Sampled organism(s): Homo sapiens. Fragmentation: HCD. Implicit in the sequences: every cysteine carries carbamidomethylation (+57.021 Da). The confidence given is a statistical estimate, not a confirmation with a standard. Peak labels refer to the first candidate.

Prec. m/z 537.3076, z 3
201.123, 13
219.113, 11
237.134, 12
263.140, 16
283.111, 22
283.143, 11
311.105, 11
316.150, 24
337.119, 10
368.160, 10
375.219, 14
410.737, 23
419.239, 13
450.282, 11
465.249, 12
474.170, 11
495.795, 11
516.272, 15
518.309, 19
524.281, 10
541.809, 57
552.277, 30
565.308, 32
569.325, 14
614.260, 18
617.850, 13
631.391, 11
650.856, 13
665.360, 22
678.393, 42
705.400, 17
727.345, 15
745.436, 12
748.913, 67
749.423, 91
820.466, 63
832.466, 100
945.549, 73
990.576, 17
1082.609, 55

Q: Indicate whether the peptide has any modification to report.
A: Yes, the peptide bears deamidation on N3.

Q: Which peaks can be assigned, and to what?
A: 201.12 = b2, 237.13 = internal VH, 263.14 = y2, 316.15 = b3, 419.24 = y3, 518.31 = y4, 541.81 = y9(2+), 631.39 = y5, 665.36 = b6, 705.40 = y12(2+), 745.44 = y6, 748.91 = y13(2+), 832.47 = y7, 945.55 = y8, 1082.61 = y9

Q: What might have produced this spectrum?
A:
  ISN[Deamidated]IVHISNLVRPF - 99%
Apparently also in the isolation window: M[Oxidation]YYFGIAALDRFK, charge 3, m/z 537.61; its peaks: 311.11 = b2, 450.28 = y3, 474.17 = b3, 565.31 = y4, 678.39 = y5, 820.47 = y7, 990.58 = y9